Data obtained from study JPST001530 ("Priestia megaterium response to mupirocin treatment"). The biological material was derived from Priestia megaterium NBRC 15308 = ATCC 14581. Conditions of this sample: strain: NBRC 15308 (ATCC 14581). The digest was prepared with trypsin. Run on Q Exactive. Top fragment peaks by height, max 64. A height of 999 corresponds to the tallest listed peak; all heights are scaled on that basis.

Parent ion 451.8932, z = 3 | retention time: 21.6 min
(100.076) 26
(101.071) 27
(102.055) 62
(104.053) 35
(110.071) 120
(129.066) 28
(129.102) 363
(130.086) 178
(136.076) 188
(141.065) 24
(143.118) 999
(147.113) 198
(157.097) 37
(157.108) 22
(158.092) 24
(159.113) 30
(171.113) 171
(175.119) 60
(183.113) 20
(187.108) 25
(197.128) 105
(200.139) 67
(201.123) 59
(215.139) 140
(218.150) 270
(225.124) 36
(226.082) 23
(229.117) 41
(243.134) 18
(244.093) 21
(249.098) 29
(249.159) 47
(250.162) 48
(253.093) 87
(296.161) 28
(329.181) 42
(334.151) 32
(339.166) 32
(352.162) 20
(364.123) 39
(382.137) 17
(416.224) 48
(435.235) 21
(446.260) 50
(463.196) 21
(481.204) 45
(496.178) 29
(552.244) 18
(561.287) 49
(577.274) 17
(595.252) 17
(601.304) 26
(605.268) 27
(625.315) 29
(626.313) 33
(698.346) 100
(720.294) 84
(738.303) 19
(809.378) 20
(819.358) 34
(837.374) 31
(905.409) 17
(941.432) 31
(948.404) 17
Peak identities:
147.11 y1 +K
218.15 y2 +A
446.26 y4 +VE
561.29 y5 +D
698.35 y6 +H
941.43 y8 +NE
171.11 b2 +AV
129.10 y1-H2O
130.09 y1-NH3
200.14 y2-H2O
201.12 y2-NH3
329.18 y3-H2O
809.38 y7-H2O
143.12 a2
215.14 int EL-CO
225.12 int EL-H2O
226.08 int NE-H2O
229.12 int VE
243.13 int EL
244.09 int NE
253.09 int HD
352.16 int HDV
364.12 int EHD-H2O
382.14 int EHD
481.20 int EHDV
496.18 int NEHD
102.06 imm(E)
110.07 imm(H)
ID: AVELNEHDVEAK - 99%
Calculated mass: 1352.6572 Da
Matched intensity: 71%
Bonds covered: 7 of 11
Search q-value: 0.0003
Observed mass: 1352.658 Da
Residues whose order the peaks leave open: A1-V2, E3-L4, N5-E6, V9-E10